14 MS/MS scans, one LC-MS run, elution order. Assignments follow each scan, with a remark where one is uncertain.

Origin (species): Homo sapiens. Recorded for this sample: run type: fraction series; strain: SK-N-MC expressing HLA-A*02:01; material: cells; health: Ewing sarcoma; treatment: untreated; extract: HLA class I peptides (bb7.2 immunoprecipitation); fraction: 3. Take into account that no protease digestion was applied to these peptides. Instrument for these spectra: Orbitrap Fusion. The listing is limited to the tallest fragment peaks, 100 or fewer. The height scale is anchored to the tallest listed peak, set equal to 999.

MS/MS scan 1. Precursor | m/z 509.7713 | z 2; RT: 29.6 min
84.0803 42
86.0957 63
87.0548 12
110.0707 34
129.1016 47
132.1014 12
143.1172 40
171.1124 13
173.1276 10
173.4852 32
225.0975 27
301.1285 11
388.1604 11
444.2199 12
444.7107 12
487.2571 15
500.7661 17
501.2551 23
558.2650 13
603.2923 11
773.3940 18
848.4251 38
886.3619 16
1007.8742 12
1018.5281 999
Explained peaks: y1 +L at 132.10 | y7 at 848.43 | b2 +GL at 171.11 | b5 +SHY at 558.27 | b7 +SK at 773.39 | b8²⁺ +N at 444.22 | a2 at 143.12 | parent-H2O²⁺ at 500.77 | parent-NH3²⁺ at 501.26 | parent at 1018.53 | imm K-NH3 at 84.08 | imm L/I at 86.10 | imm N at 87.05 | imm H at 110.07
Possible peptides:
1) GLSHYSKNL, probability 0.99
Modifications: none | Cleavages seen: 4 of 8 | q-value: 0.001 | Organism: Homo sapiens

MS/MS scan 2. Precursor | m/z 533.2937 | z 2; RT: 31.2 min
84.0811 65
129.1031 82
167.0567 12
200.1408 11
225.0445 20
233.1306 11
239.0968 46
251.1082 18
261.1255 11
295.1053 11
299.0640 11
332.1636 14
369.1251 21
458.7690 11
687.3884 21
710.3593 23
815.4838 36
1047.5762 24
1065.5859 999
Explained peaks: y2 +TM at 251.11 | y6 at 710.36 | b6 at 687.39 | b7 +K at 815.48 | b8²⁺ +T at 458.77 | parent at 1065.59 | imm K-NH3 at 84.08
Possible peptides:
1) KLNPYAKTM, probability 0.90
Modifications: none | Cleavages seen: 4 of 8 | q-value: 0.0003 | Organism: Homo sapiens

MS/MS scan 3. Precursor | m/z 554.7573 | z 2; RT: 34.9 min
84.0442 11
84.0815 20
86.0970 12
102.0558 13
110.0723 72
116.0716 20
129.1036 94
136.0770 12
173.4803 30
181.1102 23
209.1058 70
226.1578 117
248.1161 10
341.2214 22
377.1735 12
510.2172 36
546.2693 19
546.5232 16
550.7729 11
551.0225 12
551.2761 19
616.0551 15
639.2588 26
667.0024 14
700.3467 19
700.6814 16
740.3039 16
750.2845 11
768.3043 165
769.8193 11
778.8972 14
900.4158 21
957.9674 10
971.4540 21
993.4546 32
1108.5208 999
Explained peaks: y1 +P at 116.07 | y3 +PK at 341.22 | y7 at 900.42 | y8 +A at 971.45 | b2 +HA at 209.11 | b4 +WD at 510.22 | b5 +E at 639.26 | b6 +E at 768.30 | b8 +PK at 993.45 | y2-H2O at 226.16 | b3-H2O at 377.17 | b6-H2O at 750.28 | a2 at 181.11 | a6 at 740.30 | parent at 1108.52 | imm E-H2O at 84.04 | imm K-NH3 at 84.08 | imm E at 102.06 | imm H at 110.07
Possible peptides:
1) HAWDEEPKP, probability 0.99
Modifications: none | Cleavages seen: 6 of 8 | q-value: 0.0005 | Organism: Homo sapiens

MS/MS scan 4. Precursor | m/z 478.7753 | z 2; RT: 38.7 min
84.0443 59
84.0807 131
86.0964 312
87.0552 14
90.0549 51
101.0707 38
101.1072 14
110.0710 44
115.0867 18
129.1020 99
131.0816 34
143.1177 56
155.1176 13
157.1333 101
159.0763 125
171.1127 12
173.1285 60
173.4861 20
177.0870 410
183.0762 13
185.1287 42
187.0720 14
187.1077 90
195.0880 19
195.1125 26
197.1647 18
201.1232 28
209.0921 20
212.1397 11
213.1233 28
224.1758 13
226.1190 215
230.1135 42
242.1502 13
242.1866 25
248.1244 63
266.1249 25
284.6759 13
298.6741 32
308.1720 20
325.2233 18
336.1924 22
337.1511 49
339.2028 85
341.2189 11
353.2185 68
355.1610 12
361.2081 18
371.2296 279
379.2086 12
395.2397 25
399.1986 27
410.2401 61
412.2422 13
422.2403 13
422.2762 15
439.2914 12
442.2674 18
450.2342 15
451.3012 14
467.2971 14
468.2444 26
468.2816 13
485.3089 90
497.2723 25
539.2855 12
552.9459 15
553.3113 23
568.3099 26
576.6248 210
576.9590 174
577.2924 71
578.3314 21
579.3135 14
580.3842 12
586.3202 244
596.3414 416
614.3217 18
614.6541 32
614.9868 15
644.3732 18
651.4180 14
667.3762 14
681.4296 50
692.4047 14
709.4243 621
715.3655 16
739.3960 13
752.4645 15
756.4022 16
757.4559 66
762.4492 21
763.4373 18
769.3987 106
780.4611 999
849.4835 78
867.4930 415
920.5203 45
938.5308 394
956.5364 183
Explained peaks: y1 +A at 90.05 | y2 +S at 177.09 | y3 +A at 248.12 | y4 +I at 361.21 | y6 +PQ at 586.32 | y7 +E at 715.37 | b2 +KL at 242.19 | b3 +E at 371.23 | b4 +P at 468.28 | b5 +Q at 596.34 | b5²⁺ at 298.67 | b6 +I at 709.42 | b7 +A at 780.46 | b8 +S at 867.49 | y2-H2O at 159.08 | y3-H2O at 230.11 | y6-H2O at 568.31 | b2-H2O at 224.18 | b3-H2O at 353.22 | b5-H2O at 578.33 | b5-NH3 at 579.31 | b6-NH3 at 692.40 | b7-H2O at 762.45 | b7-NH3 at 763.44 | b8-H2O at 849.48 | a1 at 101.11 | a6 at 681.43 | a7 at 752.46 | parent at 956.54 | internal IA-CO at 157.13 | internal IA at 185.13 | internal PQ at 226.12 | internal QI at 242.15 | internal EPQ-H2O at 337.15 | internal PQI at 339.20 | internal EPQ at 355.16 | internal PQIA at 410.24 | internal LEPQ at 468.24 | internal PQIAS at 497.27 | imm E-H2O at 84.04 | imm K-NH3 at 84.08 | imm L/I at 86.10 | imm Q at 101.07
Possible peptides:
1) KLEPQIASA, probability 0.99
Modifications: none | Cleavages seen: 7 of 8 | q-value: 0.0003 | Organism: Homo sapiens

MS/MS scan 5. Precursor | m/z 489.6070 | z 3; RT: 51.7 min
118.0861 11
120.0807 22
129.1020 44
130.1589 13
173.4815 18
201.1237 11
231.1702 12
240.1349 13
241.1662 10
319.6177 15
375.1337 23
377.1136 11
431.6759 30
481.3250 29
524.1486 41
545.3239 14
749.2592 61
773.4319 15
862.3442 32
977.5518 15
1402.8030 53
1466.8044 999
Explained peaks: b4 at 545.32 | b6 +ID at 773.43 | b4-CH4SO at 481.33 | parent at 1466.80 | imm F at 120.08
Possible peptides:
1) RIM(ox)KIDIEKFSA, probability 0.60

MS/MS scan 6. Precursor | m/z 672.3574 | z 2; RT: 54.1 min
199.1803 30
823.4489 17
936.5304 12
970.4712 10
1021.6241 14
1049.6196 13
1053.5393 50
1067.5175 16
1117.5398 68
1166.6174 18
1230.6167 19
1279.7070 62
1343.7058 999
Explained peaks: y8 at 1117.54 | y9 +I at 1230.62 | b7 at 936.53 | b8 +L at 1049.62 | y8-CH4SO at 1053.54 | y9-CH4SO at 1166.62 | a2 at 199.18 | a8 at 1021.62 | parent at 1343.71
Possible peptides:
1) IIYDRKFLM(ox)E, probability 0.90
Modifications: oxidation on M9 | Cleavages seen: 4 of 9 | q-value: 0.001 | Organism: Homo sapiens

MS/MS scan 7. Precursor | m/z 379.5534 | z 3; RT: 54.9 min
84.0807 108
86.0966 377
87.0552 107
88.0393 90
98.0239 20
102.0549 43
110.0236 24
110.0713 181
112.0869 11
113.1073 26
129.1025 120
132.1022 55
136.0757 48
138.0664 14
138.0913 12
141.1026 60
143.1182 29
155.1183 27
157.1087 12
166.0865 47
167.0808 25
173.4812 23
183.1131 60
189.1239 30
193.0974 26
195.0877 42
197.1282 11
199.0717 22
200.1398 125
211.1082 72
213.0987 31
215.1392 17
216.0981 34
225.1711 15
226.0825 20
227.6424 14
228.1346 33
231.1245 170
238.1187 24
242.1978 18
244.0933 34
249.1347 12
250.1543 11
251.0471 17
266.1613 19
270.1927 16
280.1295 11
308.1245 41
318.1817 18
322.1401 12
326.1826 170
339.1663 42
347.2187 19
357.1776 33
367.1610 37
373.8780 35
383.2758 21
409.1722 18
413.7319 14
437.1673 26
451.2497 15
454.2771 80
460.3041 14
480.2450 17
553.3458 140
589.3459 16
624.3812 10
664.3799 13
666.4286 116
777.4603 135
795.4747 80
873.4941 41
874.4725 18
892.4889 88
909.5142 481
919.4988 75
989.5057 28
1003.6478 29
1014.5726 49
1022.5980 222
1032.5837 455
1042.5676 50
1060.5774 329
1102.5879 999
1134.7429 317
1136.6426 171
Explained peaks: y1 +L at 132.10 | y2 +G at 189.12 | y3 +H at 326.18 | y4 +K at 454.28 | y4²⁺ at 227.64 | y5 +V at 553.35 | y6 +L at 666.43 | y7 +E at 795.47 | y8 +N at 909.51 | y9 +L at 1022.60 | b2 +NL at 228.13 | y7-H2O at 777.46 | y8-NH3 at 892.49 | b2-NH3 at 211.11 | a1 at 87.06 | a2 at 200.14 | parent-NH3³⁺ at 373.88 | parent at 1136.64 | internal LNE-H2O at 339.17 | internal LNE at 357.18 | imm K-NH3 at 84.08 | imm L/I at 86.10 | imm E at 102.05 | imm H at 110.07
Possible peptides:
1) NLNELVKHGL, probability 0.99
Modifications: none | Cleavages seen: 9 of 9 | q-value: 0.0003 | Organism: Homo sapiens

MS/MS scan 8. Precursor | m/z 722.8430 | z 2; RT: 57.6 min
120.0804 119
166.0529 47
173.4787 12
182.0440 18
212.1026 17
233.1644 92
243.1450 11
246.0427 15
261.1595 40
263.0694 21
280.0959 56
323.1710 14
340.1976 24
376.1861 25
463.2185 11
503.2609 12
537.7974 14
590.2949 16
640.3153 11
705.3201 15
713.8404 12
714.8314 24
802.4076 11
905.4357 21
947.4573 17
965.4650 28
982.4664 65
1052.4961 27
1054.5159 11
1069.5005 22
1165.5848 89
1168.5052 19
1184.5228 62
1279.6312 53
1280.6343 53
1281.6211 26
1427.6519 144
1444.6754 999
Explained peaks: y1 +M(ox) at 166.05 | y2 +N at 280.10 | y8 at 982.47 | y9 +S at 1069.50 | y10 +D at 1184.52 | b2 +FL at 261.16 | b3 +D at 376.19 | b4 +S at 463.22 | b7 +PNK at 802.41 | b8 +Y at 965.47 | b9 +S at 1052.50 | b10 +L at 1165.58 | b11 +N at 1279.63 | b11²⁺ at 640.32 | y2-NH3 at 263.07 | b8-H2O at 947.46 | a2 at 233.16 | parent-H2O²⁺ at 713.84 | parent at 1444.68 | internal PNK at 340.20 | internal PNKY at 503.26 | internal PNKYS at 590.29 | imm F at 120.08 | b11 M+1 at 1280.63
Possible peptides:
1) FLDSPNKYSLNM(ox), probability 0.99
Modifications: oxidation on M12 | Cleavages seen: 8 of 11 | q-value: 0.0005 | Organism: Homo sapiens

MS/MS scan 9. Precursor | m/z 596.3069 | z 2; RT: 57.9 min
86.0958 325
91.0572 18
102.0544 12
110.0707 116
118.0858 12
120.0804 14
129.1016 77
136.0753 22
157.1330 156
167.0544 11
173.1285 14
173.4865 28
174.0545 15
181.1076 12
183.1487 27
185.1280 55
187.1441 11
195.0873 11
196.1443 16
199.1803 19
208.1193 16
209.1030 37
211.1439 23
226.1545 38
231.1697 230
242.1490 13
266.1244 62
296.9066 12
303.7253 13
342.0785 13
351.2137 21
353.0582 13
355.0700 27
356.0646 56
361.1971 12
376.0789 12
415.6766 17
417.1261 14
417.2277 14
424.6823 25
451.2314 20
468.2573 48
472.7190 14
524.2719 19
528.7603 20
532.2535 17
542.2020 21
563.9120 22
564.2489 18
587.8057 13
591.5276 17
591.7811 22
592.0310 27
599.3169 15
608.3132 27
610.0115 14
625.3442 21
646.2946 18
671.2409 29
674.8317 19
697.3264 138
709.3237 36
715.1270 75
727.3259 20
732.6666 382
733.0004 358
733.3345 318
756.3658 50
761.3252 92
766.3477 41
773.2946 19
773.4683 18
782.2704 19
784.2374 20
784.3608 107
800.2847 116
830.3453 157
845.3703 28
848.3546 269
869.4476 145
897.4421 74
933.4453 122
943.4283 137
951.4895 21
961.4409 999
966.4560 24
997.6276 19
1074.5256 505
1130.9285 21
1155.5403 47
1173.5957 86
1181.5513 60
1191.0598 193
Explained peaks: y1 +V at 118.09 | y2 +L at 231.17 | b3 +RM(ox)L at 417.23 | b4 +D at 532.25 | b5 +N at 646.29 | b6 +D at 761.33 | b7 +S at 848.35 | b7²⁺ at 424.68 | b8 +I at 961.44 | b9 +L at 1074.53 | b4-CH4SO at 468.26 | b6-CH4SO at 697.33 | b7-CH4SO at 784.36 | b7-H2O at 830.35 | b7-H2O²⁺ at 415.68 | b8-CH4SO at 897.44 | b8-H2O at 943.43 | b9-H2O²⁺ at 528.76 | a8 at 933.45 | imm L/I at 86.10
Possible peptides:
1) RM(ox)LDNDSILV, probability 0.99
Modifications: oxidation on M2 | Cleavages seen: 7 of 9 | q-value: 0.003 | Organism: Homo sapiens

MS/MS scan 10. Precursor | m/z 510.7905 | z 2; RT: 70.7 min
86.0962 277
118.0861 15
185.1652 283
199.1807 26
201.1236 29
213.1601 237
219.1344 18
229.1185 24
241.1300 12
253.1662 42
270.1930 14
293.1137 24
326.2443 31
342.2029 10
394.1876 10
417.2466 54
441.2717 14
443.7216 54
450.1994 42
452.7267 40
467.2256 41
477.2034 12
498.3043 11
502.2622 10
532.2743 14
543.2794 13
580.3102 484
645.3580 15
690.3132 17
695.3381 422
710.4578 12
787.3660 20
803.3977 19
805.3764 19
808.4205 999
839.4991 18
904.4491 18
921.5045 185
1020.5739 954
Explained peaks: y3 +REY at 467.23 | y4 +I at 580.31 | y5 +D at 695.34 | y6 +I at 808.42 | y7 +L at 921.50 | b2 +VL at 213.16 | b3 +I at 326.24 | b4 +D at 441.27 | b6 +IR at 710.46 | b7 +E at 839.50 | y2-H2O at 293.11 | y3-NH3 at 450.20 | a2 at 185.17 | parent at 1020.57 | internal ID-CO at 201.12 | internal ID at 229.12 | internal IR at 270.19 | internal LID at 342.20 | internal IDIR at 498.30 | imm L/I at 86.10
Possible peptides:
1) VLIDIREY, probability 0.99
Modifications: none | Cleavages seen: 7 of 7 | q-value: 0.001 | Organism: Homo sapiens

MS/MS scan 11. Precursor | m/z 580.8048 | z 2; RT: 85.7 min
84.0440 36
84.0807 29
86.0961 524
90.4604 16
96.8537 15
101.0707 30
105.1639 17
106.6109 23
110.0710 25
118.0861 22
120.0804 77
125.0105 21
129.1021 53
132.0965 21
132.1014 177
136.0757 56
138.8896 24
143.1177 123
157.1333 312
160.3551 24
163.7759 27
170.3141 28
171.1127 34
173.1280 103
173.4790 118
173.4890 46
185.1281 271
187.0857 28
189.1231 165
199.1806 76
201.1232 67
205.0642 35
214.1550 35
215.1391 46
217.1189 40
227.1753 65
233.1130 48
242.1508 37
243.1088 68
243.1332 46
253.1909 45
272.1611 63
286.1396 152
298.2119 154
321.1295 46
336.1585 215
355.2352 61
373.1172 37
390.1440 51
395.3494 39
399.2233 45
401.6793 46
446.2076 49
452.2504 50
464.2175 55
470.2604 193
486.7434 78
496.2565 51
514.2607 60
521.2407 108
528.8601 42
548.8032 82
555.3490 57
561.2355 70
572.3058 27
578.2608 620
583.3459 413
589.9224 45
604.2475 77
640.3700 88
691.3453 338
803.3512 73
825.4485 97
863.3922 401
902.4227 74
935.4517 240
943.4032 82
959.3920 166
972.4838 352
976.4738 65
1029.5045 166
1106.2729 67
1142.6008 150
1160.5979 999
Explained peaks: y1 +L at 132.10 | y2 +G at 189.12 | y3 +M(ox) at 336.16 | y4 +Q at 464.22 | y5 +G at 521.24 | y6 +G at 578.26 | y7 +I at 691.35 | y9 +GD at 863.39 | y10 +L at 976.47 | b2 +AL at 185.13 | b3 +L at 298.21 | b4 +G at 355.24 | b5 +D at 470.26 | b6 +I at 583.35 | b7 +G at 640.37 | b9 +GQ at 825.45 | b10 +M(ox) at 972.48 | b11 +G at 1029.50 | y2-H2O at 171.11 | y3-CH4SO at 272.16 | y4-H2O at 446.21 | y6-CH4SO at 514.26 | y6-NH3 at 561.24 | b5-H2O at 452.25 | a2 at 157.13 | a6 at 555.35 | parent-CH4SO²⁺ at 548.80 | parent at 1160.60 | internal LL-CO at 199.18 | internal M(ox)G at 205.06 | internal LL at 227.18 | internal GGQ at 243.11 | internal LGD at 286.14 | internal GGQM(ox) at 390.14 | internal LLGD at 399.22 | imm Q-NH3 at 84.04 | imm L/I at 86.10 | imm Q at 101.07
Possible peptides:
1) ALLGDIGGQM(ox)GL, probability 0.50
2) ALLGDLGGQM(ox)GL, probability 0.50
Leucine and isoleucine cannot be told apart here.

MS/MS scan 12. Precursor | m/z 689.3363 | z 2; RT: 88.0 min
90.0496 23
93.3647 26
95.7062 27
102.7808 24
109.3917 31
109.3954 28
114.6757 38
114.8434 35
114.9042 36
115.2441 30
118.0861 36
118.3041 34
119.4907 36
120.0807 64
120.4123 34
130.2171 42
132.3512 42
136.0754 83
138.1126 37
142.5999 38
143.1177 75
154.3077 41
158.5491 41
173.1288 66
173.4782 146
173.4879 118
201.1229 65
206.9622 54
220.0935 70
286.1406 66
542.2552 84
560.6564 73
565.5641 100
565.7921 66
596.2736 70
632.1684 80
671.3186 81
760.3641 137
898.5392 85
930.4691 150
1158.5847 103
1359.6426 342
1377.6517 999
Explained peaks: y2 +NS at 220.09 | b3 +GLD at 286.14 | b5 +QQ at 542.26 | b7 +FA at 760.36 | b9 +GL at 930.47 | b11 +DL at 1158.58 | b6-H2O at 671.32 | a2 at 143.12 | imm F at 120.08
Possible peptides:
1) GLDQQFAGLDLNS, probability 0.90
Modifications: none | Cleavages seen: 5 of 12 | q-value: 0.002 | Organism: Homo sapiens

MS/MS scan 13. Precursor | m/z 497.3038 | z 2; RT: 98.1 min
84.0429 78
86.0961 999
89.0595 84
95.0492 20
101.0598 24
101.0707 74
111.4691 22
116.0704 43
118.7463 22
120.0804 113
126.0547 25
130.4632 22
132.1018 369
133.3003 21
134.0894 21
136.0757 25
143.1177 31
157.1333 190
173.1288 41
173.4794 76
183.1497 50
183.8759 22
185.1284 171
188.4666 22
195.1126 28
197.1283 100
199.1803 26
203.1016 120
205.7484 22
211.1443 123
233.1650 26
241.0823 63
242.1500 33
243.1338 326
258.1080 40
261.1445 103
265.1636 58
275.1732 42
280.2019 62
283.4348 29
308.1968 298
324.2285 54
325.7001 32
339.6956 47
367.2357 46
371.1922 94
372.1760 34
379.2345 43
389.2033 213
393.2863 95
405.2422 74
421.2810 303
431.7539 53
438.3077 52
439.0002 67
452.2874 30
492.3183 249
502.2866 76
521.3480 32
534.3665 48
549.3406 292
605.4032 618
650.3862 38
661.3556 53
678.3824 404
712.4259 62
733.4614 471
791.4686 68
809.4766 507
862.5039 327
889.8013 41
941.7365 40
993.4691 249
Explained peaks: y1 +L at 132.10 | y2 +E at 261.14 | y3 +Q at 389.20 | y4 +L at 502.29 | y6 +PL at 712.43 | y7 +P at 809.48 | b2 +IA at 185.13 | b4 +PP at 379.23 | b5 +L at 492.32 | b6 +L at 605.40 | b7 +Q at 733.46 | b8 +E at 862.50 | y2-H2O at 243.13 | y3-H2O at 371.19 | y3-NH3 at 372.18 | y7-H2O at 791.47 | a2 at 157.13 | internal PL-CO at 183.15 | internal PP at 195.11 | internal PL at 211.14 | internal LQ at 242.15 | internal QE at 258.11 | internal PPL at 308.20 | internal PLL at 324.23 | internal PPLL at 421.28 | internal PLLQ at 452.29 | internal PPLLQ at 549.34 | internal PPLLQE at 678.38 | imm L/I at 86.10 | imm Q at 101.07
Possible peptides:
1) IAPPLLQEL, probability 0.99
Modifications: none | Cleavages seen: 7 of 8 | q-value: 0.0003 | Organism: Homo sapiens

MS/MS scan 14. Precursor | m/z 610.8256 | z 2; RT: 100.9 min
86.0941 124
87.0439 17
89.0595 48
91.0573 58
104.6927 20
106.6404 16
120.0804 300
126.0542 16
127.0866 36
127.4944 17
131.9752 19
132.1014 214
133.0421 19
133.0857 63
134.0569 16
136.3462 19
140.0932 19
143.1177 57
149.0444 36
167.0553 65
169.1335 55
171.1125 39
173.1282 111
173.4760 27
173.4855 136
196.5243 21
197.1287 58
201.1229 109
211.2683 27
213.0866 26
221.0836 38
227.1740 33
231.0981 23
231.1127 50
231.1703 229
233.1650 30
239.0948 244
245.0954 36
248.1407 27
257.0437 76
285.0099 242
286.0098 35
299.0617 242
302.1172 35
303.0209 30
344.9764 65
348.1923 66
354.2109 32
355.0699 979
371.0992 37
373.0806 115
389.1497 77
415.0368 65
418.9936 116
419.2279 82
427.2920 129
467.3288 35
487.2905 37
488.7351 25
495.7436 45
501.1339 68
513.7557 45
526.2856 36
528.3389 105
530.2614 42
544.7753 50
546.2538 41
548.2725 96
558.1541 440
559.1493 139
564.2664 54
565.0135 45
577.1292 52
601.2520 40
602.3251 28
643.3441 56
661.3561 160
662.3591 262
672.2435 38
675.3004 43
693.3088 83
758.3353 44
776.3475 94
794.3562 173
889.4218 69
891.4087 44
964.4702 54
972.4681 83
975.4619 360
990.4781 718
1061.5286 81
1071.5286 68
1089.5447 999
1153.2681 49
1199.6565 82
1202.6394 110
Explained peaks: y1 +L at 132.10 | y2 +V at 231.17 | y4 +PV at 427.29 | y5 +T at 528.34 | b2 +SL at 201.12 | b3 +F at 348.19 | b5 +SE at 564.27 | b6 +E at 693.31 | b7 +T at 794.36 | b8 +P at 891.41 | b9 +V at 990.48 | b10 +V at 1089.54 | b5-H2O at 546.25 | b6-H2O at 675.30 | b7-H2O at 776.35 | b9-H2O at 972.47 | b10-H2O at 1071.53 | a2 at 173.13 | imm F at 120.08
Possible peptides:
1) SLFSEETPVVL, probability 0.99
Modifications: none | Cleavages seen: 8 of 10 | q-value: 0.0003 | Organism: Homo sapiens